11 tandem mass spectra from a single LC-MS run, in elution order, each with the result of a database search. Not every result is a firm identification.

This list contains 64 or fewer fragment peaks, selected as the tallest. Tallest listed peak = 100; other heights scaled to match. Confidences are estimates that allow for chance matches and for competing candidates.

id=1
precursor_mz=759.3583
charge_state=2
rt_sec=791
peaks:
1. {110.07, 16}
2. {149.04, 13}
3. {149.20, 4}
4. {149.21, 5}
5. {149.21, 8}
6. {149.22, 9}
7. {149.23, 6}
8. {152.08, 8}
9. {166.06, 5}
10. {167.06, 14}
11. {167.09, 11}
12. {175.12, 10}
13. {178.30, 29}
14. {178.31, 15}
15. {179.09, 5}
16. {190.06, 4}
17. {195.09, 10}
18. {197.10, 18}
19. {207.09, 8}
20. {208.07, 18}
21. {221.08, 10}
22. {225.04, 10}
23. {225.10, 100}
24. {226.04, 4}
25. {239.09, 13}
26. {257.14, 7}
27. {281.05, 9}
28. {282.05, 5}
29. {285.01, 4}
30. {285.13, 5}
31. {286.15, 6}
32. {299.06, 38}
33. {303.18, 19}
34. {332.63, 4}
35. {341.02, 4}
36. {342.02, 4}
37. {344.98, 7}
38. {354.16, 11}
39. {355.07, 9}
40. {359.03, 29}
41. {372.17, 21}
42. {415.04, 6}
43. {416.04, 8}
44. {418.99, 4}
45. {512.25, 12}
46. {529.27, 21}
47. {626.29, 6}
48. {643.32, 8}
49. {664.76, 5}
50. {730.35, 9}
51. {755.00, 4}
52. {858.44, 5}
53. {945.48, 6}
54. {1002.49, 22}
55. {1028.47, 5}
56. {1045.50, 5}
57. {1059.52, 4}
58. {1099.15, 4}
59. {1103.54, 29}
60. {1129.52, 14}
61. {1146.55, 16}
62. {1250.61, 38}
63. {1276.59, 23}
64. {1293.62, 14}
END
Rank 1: none found
Observed mass: 1516.702 Da

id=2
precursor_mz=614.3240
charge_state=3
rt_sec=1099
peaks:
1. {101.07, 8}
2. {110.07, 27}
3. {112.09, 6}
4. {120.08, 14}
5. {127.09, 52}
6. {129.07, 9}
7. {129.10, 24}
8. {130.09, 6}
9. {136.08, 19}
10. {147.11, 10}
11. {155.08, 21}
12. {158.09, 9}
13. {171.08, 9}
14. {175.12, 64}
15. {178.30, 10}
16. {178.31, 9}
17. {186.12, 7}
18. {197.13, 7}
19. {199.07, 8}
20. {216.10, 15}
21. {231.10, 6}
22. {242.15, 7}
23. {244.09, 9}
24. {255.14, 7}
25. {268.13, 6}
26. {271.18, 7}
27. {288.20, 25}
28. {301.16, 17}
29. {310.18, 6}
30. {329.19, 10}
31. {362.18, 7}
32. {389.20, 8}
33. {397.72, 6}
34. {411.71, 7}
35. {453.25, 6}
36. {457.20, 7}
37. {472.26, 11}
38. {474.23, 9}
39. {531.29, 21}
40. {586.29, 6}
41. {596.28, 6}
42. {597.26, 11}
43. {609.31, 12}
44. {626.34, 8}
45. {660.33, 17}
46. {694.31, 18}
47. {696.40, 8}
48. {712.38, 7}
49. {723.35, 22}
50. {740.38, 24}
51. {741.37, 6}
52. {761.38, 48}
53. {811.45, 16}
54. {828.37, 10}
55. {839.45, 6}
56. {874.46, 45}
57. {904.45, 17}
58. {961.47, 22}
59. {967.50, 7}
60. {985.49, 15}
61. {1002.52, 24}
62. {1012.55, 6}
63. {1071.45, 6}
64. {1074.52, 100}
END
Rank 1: GSRPGK[+43.0058]NVQLTENEIR
Reliability: high, 90%
Modifications: carbamylation on K6
Elemental formula: C75H129N27O27
Matched intensity: 43%
Backbone bonds with an ion: 10 of 15
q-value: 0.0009
Observed mass: 1839.950 Da
Residues the ladder does not order: G1-R3, P4-K6, N13-E14
Marked peaks: [(175.12, "y1"), (288.20, "y2"), (531.29, "y4"), (660.33, "y5"), (761.38, "y6"), (874.46, "y7"), (1002.52, "y8"), (301.16, "b3"), (626.34, "b6"), (740.38, "b7"), (839.45, "b8"), (967.50, "b9"), (158.09, "y1-NH3"), (271.18, "y2-NH3"), (985.49, "y8-NH3"), (609.31, "b6-NH3"), (723.35, "b7-NH3"), (362.18, "b7-NH3(2+)"), (411.71, "b8-NH3(2+)"), (712.38, "a7"), (811.45, "a8"), (101.07, "imm. Q"), (112.09, "imm. R-NH3")]

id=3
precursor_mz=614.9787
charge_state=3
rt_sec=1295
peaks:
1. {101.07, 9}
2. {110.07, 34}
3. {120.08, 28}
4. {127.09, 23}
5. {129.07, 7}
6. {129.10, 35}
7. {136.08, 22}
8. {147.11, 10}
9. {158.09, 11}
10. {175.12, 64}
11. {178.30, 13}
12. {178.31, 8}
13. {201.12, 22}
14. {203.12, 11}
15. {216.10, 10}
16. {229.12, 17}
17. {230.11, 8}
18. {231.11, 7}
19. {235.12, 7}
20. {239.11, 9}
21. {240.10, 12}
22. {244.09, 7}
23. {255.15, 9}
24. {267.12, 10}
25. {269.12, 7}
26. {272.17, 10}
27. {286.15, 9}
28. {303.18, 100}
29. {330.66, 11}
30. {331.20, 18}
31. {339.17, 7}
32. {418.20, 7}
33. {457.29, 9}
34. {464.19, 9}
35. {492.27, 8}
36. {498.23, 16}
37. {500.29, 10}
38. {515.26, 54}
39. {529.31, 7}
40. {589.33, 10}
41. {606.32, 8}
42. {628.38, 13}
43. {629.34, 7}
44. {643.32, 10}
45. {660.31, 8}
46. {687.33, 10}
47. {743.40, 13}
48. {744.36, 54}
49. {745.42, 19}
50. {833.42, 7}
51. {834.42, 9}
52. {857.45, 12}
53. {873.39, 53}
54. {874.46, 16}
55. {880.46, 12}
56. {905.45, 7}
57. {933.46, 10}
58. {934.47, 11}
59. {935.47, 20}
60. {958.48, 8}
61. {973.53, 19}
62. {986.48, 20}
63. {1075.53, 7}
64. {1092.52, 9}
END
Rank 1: KLSDENADLITQPDQR
Reliability: very high, 99%
Modifications: none
Elemental formula: C76H127N23O30
Matched intensity: 48%
Backbone bonds with an ion: 9 of 15
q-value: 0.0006
Observed mass: 1841.914 Da
Termini: one end was not made by the enzyme
Residues the ladder does not order: K1-N6, A7-D8
Marked peaks: [(175.12, "y1"), (303.18, "y2"), (418.20, "y3"), (515.26, "y4"), (643.32, "y5"), (744.36, "y6"), (857.45, "y7"), (687.33, "b6"), (873.39, "b8"), (986.48, "b9"), (158.09, "y1-NH3"), (286.15, "y2-NH3"), (498.23, "y4-NH3"), (958.48, "a9"), (201.12, "int. LS"), (216.10, "int. EN-CO"), (229.12, "int. DL"), (230.11, "int. TQ"), (244.09, "int. EN"), (101.07, "imm. Q")]

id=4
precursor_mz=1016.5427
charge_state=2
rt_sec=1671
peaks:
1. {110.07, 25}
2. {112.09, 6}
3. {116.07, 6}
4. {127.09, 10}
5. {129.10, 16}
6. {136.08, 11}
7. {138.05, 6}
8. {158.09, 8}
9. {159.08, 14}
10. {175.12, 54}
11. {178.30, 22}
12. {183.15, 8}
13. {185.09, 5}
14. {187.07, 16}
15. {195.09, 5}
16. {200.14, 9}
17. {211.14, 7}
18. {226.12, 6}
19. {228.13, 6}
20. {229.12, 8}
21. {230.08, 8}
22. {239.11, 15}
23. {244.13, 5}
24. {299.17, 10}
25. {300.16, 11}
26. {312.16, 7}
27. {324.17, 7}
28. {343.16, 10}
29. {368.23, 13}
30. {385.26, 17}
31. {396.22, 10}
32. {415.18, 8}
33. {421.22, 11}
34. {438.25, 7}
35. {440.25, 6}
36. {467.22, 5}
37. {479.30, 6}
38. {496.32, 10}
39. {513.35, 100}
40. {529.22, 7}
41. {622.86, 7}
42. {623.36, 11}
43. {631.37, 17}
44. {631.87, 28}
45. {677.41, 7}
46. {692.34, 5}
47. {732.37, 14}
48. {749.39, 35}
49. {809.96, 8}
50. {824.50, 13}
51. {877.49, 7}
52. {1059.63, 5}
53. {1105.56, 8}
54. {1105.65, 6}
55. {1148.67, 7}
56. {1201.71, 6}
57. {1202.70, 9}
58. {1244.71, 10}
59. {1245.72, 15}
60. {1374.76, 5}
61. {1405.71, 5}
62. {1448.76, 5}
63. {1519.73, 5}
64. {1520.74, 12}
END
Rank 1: DALDNIEPPSRPVDKPLR
Reliability: very high, 99%
Modifications: none
Elemental formula: C88H146N26O29
Matched intensity: 54%
Backbone bonds with an ion: 9 of 17
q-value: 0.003
Observed mass: 2031.071 Da
Termini: one end was not made by the enzyme
Residues the ladder does not order: D1-A2, I6-E7, P8-R11, P12-D14, P16-L17
Marked peaks: [(175.12, "y1"), (385.26, "y3"), (513.35, "y4"), (824.50, "y7"), (631.37, "y11(2+)"), (187.07, "b2"), (300.16, "b3"), (415.18, "b4"), (529.22, "b5"), (1519.73, "b14"), (158.09, "y1-NH3"), (368.23, "y3-NH3"), (496.32, "y4-NH3"), (1244.71, "y11-NH3"), (622.86, "y11-NH3(2+)"), (159.08, "a2"), (183.15, "int. PL-CO"), (185.09, "int. PS"), (200.14, "int. NI-CO"), (211.14, "int. PL"), (228.13, "int. NI"), (229.12, "int. LD"), (230.08, "int. DN"), (244.13, "int. DK"), (312.16, "int. PVD"), (343.16, "int. LDN"), (438.25, "int. PPSR"), (440.25, "int. PVDK"), (112.09, "imm. R-NH3"), (1245.72, "y11-NH3+i")]

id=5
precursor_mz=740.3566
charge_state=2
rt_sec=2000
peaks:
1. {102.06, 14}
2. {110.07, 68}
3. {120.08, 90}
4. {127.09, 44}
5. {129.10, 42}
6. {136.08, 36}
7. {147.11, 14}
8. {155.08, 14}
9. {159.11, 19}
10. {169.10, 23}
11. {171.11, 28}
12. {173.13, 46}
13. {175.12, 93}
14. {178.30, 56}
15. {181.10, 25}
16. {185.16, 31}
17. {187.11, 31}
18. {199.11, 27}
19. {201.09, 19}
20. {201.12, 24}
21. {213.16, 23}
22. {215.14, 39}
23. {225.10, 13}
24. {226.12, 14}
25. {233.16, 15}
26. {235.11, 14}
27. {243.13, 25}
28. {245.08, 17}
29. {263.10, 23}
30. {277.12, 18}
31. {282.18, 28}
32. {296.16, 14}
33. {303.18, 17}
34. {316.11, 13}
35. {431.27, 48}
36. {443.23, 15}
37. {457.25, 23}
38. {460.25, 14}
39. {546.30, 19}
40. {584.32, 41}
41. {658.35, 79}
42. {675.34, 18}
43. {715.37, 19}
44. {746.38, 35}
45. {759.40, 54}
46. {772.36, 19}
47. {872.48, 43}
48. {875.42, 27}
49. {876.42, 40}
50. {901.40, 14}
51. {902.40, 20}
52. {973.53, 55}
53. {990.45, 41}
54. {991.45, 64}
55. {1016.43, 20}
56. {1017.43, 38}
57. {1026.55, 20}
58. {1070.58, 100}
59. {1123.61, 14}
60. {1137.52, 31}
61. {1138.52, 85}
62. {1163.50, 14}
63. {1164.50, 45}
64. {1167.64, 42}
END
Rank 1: no confident match
Observed mass: 1478.699 Da

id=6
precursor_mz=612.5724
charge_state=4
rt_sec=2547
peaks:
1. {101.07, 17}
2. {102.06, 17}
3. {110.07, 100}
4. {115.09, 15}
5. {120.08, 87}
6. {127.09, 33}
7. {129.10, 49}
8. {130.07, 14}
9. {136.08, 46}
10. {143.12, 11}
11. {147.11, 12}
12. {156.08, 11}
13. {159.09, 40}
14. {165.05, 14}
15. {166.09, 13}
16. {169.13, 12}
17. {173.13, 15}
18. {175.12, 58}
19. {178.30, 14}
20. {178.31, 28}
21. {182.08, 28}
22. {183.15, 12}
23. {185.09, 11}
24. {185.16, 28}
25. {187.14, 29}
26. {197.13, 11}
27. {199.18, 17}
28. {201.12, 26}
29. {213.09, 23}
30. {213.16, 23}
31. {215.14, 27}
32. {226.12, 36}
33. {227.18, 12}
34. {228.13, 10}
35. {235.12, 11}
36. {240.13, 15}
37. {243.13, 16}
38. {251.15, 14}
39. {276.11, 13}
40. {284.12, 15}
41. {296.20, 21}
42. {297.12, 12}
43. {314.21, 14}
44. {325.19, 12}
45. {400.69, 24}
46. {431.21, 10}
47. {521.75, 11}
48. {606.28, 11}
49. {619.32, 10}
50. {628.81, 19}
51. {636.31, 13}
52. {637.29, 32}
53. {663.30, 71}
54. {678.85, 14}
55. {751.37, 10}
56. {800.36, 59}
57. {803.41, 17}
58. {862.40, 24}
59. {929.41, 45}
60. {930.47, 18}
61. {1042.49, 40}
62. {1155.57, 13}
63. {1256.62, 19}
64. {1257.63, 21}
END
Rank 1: QGQKPDPQVLVTILEHGSQSER at M+1
Reliability: high, 90%
Modifications: none
Elemental formula: C104H172N32O36
Matched intensity: 44%
Backbone bonds with an ion: 9 of 21
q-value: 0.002
Observed mass: 2446.260 Da (M+1 peak)
Residues the ladder does not order: Q1-P7, Q8-V11, S18-E21
Marked peaks: [(175.12, "y1"), (606.28, "y5"), (663.30, "y6"), (800.36, "y7"), (400.69, "y7(2+)"), (929.41, "y8"), (1042.49, "y9"), (521.75, "y9(2+)"), (1155.57, "y10"), (1256.62, "y11"), (628.81, "y11(2+)"), (751.37, "b7"), (297.12, "b3-NH3"), (636.31, "b6-H2O"), (637.29, "b6-NH3"), (862.40, "b8-NH3"), (431.21, "b8-H2O(2+)"), (101.07, "a1"), (296.20, "int. LVT-H2O"), (314.21, "int. LVT"), (325.19, "int. PQV"), (102.06, "imm. E"), (110.07, "imm. H"), (1257.63, "y11+i")]

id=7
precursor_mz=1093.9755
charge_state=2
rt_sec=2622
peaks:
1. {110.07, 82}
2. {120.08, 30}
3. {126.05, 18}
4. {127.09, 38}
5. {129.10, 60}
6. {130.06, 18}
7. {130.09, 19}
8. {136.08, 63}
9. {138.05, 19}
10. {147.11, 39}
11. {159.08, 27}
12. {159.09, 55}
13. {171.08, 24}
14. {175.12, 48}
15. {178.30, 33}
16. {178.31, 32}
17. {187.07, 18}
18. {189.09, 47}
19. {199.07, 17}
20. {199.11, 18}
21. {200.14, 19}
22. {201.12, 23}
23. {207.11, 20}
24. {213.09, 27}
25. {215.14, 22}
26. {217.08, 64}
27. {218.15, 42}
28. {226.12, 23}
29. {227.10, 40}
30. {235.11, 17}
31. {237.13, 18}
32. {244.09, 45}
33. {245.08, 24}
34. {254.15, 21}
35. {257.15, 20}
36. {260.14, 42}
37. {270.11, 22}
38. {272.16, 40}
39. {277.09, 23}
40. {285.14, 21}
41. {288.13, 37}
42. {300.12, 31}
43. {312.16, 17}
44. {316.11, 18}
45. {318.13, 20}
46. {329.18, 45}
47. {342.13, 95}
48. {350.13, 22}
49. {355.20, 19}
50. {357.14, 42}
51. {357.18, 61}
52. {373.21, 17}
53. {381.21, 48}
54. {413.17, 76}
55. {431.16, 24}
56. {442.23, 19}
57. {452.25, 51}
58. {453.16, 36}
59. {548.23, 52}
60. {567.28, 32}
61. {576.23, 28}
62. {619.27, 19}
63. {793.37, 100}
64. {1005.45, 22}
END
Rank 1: SETGLTWEDVM[+15.9949]EPEDAYAK
Reliability: high, 90%
Modifications: oxidation on M11
Elemental formula: C94H139N21O37S
Matched intensity: 51%
Backbone bonds with an ion: 8 of 18
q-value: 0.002
Observed mass: 2185.936 Da
Termini: one end was not made by the enzyme
Residues the ladder does not order: S1-E2, G4-E12, P13-E14
Marked peaks: [(147.11, "y1"), (218.15, "y2"), (381.21, "y3"), (452.25, "y4"), (567.28, "y5"), (793.37, "y7"), (217.08, "b2"), (318.13, "b3"), (129.10, "y1-H2O"), (130.09, "y1-NH3"), (200.14, "y2-H2O"), (201.12, "y2-NH3"), (1005.45, "y9-CH4SO"), (199.07, "b2-H2O"), (300.12, "b3-H2O"), (357.14, "b4-H2O"), (189.09, "a2"), (254.15, "int. TGL-H2O"), (272.16, "int. TGL"), (316.11, "int. EDA"), (342.13, "int. PED"), (350.13, "int. DAY"), (373.21, "int. TGLT"), (413.17, "int. PEDA"), (431.16, "int. WED"), (576.23, "int. PEDAY"), (136.08, "imm. Y"), (159.09, "imm. W")]

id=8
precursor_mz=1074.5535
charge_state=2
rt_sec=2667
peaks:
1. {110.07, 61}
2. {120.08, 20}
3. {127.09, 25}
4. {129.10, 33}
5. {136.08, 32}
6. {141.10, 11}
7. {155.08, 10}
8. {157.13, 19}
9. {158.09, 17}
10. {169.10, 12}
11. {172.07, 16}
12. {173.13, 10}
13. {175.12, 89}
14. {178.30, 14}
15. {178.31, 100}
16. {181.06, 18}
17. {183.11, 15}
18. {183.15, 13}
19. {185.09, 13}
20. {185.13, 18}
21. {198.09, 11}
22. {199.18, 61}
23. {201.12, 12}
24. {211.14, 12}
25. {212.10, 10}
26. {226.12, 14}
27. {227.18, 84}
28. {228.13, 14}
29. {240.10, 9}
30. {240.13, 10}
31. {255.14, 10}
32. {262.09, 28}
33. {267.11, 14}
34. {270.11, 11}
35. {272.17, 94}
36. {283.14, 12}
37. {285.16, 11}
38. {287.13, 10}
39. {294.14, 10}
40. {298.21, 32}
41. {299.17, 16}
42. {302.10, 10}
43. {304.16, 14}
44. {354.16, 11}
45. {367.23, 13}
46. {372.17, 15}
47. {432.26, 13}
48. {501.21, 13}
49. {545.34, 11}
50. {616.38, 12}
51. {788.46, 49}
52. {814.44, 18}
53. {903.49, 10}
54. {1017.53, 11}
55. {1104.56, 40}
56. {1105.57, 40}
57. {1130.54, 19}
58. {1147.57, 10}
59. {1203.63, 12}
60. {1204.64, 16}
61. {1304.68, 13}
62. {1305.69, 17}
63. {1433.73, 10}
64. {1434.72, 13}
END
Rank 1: unassigned
Observed mass: 2147.092 Da

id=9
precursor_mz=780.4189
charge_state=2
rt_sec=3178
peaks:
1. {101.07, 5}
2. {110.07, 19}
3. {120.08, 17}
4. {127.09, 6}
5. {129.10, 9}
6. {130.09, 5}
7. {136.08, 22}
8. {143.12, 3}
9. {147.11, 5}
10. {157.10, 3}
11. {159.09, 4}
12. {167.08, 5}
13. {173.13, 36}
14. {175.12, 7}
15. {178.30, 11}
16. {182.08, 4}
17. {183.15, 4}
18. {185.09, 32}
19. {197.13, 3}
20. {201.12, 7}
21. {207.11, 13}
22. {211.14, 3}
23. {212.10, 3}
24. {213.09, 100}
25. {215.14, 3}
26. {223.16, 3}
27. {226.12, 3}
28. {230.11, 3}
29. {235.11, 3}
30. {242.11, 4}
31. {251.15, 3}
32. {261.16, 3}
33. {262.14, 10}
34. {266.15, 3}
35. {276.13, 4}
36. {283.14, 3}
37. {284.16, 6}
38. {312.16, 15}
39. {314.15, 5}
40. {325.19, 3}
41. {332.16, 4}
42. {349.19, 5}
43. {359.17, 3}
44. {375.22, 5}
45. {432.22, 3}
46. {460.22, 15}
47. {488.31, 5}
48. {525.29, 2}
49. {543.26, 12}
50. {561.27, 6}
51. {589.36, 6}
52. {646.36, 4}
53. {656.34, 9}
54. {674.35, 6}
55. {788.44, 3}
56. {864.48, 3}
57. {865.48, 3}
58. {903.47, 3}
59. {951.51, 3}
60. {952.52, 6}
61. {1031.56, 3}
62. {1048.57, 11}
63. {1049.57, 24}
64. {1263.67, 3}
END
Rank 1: TVPDVPSFQTLIDK
Reliability: very high, 98%
Modifications: none
Elemental formula: C71H114N16O23
Matched intensity: 34%
Backbone bonds with an ion: 9 of 13
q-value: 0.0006
Observed mass: 1558.823 Da
Termini: one end was not made by the enzyme
Residues the ladder does not order: T1-V2, P3-V5, F8-Q9
Marked peaks: [(147.11, "y1"), (262.14, "y2"), (375.22, "y3"), (488.31, "y4"), (589.36, "y5"), (864.48, "y7"), (951.51, "y8"), (1048.57, "y9"), (201.12, "b2"), (129.10, "y1-H2O"), (130.09, "y1-NH3"), (173.13, "a2"), (266.15, "int. VPS-H2O"), (284.16, "int. VPS"), (312.16, "int. VPD"), (314.15, "int. PSF-H2O"), (332.16, "int. PSF"), (460.22, "int. PSFQ"), (561.27, "int. PSFQT"), (674.35, "int. PSFQTL"), (101.07, "imm. Q"), (120.08, "imm. F")]

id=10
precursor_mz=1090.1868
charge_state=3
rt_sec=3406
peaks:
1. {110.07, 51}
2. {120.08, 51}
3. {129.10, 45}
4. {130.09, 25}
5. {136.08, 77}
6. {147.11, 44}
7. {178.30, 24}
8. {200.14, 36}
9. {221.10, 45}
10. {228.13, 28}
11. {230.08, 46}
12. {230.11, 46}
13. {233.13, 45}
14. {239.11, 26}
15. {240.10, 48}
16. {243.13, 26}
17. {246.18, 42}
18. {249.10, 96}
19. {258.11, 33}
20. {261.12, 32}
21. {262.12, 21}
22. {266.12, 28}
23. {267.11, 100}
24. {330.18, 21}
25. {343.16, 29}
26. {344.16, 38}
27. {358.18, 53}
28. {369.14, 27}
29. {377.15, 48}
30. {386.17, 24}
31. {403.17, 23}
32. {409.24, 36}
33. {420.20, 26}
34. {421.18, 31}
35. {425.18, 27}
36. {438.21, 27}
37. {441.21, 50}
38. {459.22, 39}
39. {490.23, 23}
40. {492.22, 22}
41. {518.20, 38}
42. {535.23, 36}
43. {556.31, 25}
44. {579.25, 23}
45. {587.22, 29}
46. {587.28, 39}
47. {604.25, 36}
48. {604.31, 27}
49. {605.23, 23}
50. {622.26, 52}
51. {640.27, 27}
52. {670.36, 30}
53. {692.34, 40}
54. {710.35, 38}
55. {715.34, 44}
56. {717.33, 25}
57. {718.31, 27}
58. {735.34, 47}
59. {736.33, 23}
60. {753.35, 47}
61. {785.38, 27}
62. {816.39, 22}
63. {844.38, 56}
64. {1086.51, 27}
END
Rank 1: EHK[+43.0058]DSLPPYTQQELEFDGVNIDNFYVK
Reliability: low, 40%
Observed mass: 3267.539 Da
Marked peaks: [(147.11, "y1"), (246.18, "y2"), (409.24, "y3"), (556.31, "y4"), (670.36, "y5"), (785.38, "y6"), (267.11, "b2"), (438.21, "b3"), (640.27, "b5"), (753.35, "b6"), (129.10, "y1-H2O"), (130.09, "y1-NH3"), (249.10, "b2-H2O"), (420.20, "b3-H2O"), (421.18, "b3-NH3"), (535.23, "b4-H2O"), (622.26, "b5-H2O"), (735.34, "b6-H2O"), (239.11, "a2"), (343.16, "int. NID"), (358.18, "int. PPY"), (377.15, "int. DNF"), (386.17, "int. QQE"), (425.18, "int. NFY"), (459.22, "int. PPYT"), (490.23, "int. PYTQ"), (587.28, "int. PPYTQ"), (715.34, "int. PPYTQQ"), (110.07, "imm. H"), (120.08, "imm. F"), (136.08, "imm. Y")]

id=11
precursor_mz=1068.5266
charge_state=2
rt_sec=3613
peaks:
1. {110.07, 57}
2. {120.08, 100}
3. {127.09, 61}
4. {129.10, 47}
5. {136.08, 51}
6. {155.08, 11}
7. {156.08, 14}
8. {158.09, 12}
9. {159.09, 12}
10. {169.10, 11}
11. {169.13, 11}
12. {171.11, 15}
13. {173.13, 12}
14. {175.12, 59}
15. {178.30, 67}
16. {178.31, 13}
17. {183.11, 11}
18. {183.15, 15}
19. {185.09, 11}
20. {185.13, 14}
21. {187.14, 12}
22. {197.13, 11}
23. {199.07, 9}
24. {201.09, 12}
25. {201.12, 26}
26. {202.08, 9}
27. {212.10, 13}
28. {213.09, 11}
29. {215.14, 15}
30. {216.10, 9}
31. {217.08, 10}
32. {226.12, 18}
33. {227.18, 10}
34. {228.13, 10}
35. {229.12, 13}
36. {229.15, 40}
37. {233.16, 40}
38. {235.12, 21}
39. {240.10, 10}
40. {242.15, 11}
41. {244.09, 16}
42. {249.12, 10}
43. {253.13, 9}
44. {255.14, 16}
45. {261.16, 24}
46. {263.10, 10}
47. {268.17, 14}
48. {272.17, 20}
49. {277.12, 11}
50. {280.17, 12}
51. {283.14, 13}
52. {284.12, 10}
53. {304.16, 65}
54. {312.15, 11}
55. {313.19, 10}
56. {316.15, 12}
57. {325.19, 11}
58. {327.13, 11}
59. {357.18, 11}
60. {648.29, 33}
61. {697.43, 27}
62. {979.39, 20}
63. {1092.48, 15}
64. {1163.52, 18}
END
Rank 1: unassigned
Observed mass: 2135.039 Da

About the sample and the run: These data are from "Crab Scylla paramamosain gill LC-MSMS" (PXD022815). This one is from Scylla paramamosain. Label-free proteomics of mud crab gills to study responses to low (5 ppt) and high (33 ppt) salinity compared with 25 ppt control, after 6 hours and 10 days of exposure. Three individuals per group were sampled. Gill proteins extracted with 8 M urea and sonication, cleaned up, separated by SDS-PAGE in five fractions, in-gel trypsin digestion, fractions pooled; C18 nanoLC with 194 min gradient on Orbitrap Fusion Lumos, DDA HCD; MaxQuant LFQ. For digestion, trypsin was used. MS/MS on Orbitrap Fusion Lumos, fragmentation by HCD.